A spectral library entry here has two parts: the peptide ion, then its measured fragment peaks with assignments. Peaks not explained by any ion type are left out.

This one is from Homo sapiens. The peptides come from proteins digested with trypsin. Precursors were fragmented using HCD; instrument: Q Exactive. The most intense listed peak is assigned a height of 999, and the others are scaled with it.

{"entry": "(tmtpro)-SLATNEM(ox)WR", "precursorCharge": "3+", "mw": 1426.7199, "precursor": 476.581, "peaks": [[102.055,65,"immonium E"],[112.087,43,"immonium R-NH3"],[158.092,76,"y1-NH3"],[159.092,181,"immonium W"],[175.119,329,"y1"],[198.087,31,"internal TN-H2O"],[216.098,55,"internal TN"],[305.214,150,"intact tag"],[344.172,159,"y2-NH3"],[361.198,224,"y2"],[364.251,124,"a1"],[392.246,999,"b1"],[444.235,189,"y3-CH4SO"],[487.320,141,"b2-H2O"],[505.330,777,"b2"],[508.233,77,"y3"],[548.372,80,"a3"],[573.278,202,"y4-CH4SO"],[576.367,365,"b3"],[637.277,79,"y4"],[659.404,58,"b4-H2O"],[677.416,39,"b4"],[687.320,286,"y5-CH4SO"],[734.292,34,"y5-NH3"],[751.319,69,"y5"],[788.368,156,"y6-CH4SO"]]}
ID confidence: 0.99

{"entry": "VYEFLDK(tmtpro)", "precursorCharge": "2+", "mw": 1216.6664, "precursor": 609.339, "peaks": [[102.055,43,"immonium E"],[120.081,261,"immonium F"],[136.075,999,"immonium Y"],[201.123,12,"internal LD-CO"],[229.118,26,"internal LD"],[233.164,95,"internal FL-CO"],[235.143,846,"a2"],[249.123,192,"internal EF-CO"],[259.107,29,"internal EF-H2O"],[261.159,60,"internal FL"],[263.138,443,"b2"],[265.118,120,"internal YE-CO"],[277.117,76,"internal EF"],[293.112,255,"internal YE"],[305.213,91,"intact tag"],[364.186,17,"a3"],[372.192,15,"internal EFL-H2O"],[374.170,11,"b3-H2O"],[376.186,12,"internal FLD"],[390.202,11,"internal EFL"],[392.181,131,"b3"],[440.181,66,"internal YEF"],[451.319,394,"y1"],[548.335,16,"y2-H2O"],[566.345,520,"y2"],[679.429,240,"y3"],[826.497,110,"y4"],[937.529,15,"y5-H2O"],[955.540,35,"y5"]]}
ID confidence: 0.98